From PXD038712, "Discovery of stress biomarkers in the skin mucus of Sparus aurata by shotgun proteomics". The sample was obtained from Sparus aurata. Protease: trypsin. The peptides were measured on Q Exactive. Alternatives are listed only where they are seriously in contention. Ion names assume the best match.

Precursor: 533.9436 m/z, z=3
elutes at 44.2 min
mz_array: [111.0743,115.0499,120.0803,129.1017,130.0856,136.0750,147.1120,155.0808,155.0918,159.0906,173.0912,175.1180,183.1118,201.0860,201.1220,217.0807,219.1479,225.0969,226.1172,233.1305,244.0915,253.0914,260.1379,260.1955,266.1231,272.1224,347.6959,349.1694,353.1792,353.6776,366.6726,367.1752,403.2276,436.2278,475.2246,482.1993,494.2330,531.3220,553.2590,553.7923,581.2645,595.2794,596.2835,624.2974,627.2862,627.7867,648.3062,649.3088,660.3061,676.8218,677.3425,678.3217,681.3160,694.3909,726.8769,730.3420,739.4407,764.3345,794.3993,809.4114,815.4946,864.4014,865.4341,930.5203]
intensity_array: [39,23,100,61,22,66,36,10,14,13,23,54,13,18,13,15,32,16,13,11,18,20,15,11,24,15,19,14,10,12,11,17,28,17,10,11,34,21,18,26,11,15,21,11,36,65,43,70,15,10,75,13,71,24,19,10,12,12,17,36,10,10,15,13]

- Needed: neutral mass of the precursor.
  By the relation M = (m/z − 1.00728) × 3, M is 1598.809 Da.

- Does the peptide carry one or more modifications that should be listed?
  No reportable modification.

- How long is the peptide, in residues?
  The peptide is 13 residues long.

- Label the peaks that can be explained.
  {"Imm-Y": 136.0750, "y(1)": 175.1180, "b(2)": 266.1231, "y(5)²⁺": 347.6959, "y(3)": 403.2276, "b(4)": 494.2330, "y(4)": 531.3220, "y(9)²⁺": 553.7923, "b(6)-H2O": 660.3061, "b(6)": 678.3217, "y(5)": 694.3909, "y(6)": 809.4114}

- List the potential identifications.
  HQLDPSIDYKVER (0.99)

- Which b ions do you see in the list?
  b2, b4 and b6.

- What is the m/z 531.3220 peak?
  The annotation at m/z 531.3220 is y(4), which stands for the last 4 residues (KVER), charge 1+.

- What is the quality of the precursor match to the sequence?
  From the calculated m/z, 533.9424, an error of +2.3 ppm follows.

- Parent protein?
  POF1B helix-loop-helix domain-containing protein (pof1b, A0A671VND1), residues 36 to 48.